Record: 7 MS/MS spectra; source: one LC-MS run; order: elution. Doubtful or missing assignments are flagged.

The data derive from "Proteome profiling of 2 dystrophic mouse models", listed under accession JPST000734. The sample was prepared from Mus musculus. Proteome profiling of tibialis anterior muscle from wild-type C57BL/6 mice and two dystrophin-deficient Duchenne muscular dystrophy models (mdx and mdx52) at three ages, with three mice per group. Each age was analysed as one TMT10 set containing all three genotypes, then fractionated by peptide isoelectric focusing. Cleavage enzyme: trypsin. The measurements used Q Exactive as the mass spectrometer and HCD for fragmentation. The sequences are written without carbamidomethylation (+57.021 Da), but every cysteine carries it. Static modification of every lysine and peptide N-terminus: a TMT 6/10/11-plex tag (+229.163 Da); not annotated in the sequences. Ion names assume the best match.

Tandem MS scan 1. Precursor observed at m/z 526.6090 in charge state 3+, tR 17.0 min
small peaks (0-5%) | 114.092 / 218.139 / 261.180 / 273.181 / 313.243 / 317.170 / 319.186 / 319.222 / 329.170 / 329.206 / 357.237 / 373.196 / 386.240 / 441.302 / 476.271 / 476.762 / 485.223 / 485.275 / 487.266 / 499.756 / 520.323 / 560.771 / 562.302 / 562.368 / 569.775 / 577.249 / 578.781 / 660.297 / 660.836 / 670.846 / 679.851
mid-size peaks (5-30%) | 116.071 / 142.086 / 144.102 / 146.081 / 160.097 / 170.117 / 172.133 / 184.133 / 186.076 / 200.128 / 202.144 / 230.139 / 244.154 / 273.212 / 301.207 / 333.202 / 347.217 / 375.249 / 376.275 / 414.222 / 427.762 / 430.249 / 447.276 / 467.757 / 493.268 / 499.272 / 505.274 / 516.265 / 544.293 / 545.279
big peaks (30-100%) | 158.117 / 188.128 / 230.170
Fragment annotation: none made
Best candidate: no peptide assigned

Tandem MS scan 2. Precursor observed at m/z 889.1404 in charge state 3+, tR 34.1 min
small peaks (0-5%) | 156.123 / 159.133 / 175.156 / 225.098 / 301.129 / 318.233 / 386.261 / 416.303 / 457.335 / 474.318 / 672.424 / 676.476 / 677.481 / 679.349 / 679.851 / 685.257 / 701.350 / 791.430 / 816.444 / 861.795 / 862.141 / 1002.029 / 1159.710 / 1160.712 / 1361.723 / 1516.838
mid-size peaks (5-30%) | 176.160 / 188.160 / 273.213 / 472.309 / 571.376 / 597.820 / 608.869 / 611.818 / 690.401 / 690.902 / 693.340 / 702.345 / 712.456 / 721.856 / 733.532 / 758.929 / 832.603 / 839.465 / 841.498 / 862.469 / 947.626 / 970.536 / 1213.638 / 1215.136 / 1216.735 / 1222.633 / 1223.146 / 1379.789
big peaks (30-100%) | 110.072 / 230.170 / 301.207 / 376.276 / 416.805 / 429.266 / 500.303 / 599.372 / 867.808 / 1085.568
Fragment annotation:
| m/z | ion |
|---|---|
| 376.28 | y1 |
| 733.53 | y2 |
| 832.60 | y3 |
| 416.81 | y3^2 |
| 947.63 | y4 |
| 474.32 | y4^2 |
| 301.21 | b1 |
| 429.27 | b2 |
| 500.30 | b3 |
| 599.37 | b4 |
| 712.46 | b5 |
| 841.50 | b6 |
| 970.54 | b7 |
| 1085.57 | b8 |
| 1222.63 | b9 |
| 611.82 | b9^2 |
| 721.86 | b11^2 |
| 1159.71 | y6-CH4SO |
| 1216.74 | y7-CH4SO |
| 1379.79 | y8-CH4SO |
| 273.21 | a1 |
| 472.31 | a3 |
| 571.38 | a4 |
| 867.81 | prec-CH4SO^3 |
| 301.13 | HY internal |
| 457.34 | VK internal |
| 110.07 | immonium H |
| 230.17 | cleaved tag |
| 1160.71 | y6-CH4SO iso1 |
Best candidate: AQAVLEEDHYGM(+15.99)EDVKK
Conf.: 99%
Competing matches: none

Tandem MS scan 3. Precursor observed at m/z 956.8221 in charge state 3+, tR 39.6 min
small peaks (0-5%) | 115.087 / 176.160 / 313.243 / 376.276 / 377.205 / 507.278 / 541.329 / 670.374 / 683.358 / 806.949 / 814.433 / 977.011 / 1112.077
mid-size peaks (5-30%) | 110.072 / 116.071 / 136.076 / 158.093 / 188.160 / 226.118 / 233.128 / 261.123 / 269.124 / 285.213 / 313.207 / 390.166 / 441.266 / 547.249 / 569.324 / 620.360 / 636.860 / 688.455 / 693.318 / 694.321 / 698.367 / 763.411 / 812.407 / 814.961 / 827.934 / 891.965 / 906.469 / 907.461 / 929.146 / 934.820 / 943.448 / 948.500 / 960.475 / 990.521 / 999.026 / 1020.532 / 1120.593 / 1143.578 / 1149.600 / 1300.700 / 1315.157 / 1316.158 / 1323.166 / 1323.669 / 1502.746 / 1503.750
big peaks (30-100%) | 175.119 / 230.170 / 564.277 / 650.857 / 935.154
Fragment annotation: none made
Best candidate: none found

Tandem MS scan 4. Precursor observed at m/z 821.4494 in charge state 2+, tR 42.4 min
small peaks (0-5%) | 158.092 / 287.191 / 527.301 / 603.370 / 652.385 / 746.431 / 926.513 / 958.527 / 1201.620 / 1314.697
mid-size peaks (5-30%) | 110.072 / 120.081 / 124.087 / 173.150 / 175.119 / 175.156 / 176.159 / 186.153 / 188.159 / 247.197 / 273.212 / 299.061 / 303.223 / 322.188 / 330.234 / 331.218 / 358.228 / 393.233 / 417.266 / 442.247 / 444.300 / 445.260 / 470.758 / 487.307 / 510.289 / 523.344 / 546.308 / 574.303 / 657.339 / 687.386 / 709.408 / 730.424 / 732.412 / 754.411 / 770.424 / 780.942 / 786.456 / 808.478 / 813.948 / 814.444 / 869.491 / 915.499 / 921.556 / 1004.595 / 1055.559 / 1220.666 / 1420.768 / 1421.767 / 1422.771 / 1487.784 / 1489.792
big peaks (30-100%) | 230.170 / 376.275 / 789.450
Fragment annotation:
| m/z | ion |
|---|---|
| 376.28 | y1 |
| 523.34 | y2 |
| 652.39 | y3 |
| 709.41 | y4 |
| 808.48 | y5 |
| 921.56 | y6 |
| 358.23 | b1 |
| 445.26 | b2 |
| 574.30 | b3 |
| 1004.60 | y7-CH4SO |
| 1220.67 | y9-CH4SO |
| 657.34 | b4-CH4SO |
| 770.42 | b5-CH4SO |
| 869.49 | b6-CH4SO |
| 926.51 | b7-CH4SO |
| 1055.56 | b8-CH4SO |
| 330.23 | a1 |
| 417.27 | a2 |
| 546.31 | a3 |
| 789.45 | prec-CH4SO^2 |
| 120.08 | immonium F |
| 230.17 | cleaved tag |
Best candidate: QSEM(+15.99)LVGEFK
Conf.: 99%
Competing matches: none

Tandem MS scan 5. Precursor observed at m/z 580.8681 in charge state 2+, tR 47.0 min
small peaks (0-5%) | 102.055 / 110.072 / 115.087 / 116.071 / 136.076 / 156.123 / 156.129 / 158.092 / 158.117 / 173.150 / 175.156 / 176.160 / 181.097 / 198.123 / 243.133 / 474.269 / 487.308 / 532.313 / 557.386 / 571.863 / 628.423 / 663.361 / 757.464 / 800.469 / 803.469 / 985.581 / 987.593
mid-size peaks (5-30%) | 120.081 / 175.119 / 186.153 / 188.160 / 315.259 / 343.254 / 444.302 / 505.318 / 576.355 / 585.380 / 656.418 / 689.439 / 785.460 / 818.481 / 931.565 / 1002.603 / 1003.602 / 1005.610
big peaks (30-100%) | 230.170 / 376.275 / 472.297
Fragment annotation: none made
Best candidate: no reliable match

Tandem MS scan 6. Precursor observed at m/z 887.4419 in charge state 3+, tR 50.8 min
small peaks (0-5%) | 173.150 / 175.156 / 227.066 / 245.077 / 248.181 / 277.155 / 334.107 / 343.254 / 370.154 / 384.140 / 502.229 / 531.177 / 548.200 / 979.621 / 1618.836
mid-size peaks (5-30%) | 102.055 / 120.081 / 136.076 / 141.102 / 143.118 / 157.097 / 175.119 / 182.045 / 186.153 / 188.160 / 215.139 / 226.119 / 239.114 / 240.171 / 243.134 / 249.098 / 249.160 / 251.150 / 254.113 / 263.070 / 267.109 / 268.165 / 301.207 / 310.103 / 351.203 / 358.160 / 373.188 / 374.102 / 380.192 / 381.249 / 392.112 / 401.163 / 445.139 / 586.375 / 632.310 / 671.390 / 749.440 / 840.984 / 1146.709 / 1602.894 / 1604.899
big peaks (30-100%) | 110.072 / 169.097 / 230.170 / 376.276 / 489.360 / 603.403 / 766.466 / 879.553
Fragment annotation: none made
Best candidate: unknown

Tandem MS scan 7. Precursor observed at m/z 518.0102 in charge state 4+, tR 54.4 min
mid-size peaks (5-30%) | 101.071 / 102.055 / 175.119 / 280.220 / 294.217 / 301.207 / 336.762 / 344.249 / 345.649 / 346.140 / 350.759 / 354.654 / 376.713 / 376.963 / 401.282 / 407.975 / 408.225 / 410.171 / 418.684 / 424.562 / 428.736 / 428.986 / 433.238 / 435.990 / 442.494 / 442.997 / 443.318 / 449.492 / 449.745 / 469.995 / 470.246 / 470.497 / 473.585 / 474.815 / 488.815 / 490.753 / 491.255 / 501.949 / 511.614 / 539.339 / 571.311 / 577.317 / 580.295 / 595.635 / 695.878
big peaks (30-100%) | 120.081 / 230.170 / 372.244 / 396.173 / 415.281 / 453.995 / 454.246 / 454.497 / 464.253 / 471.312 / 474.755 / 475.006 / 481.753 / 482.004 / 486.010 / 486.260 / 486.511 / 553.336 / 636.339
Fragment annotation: none made
Best candidate: no peptide assigned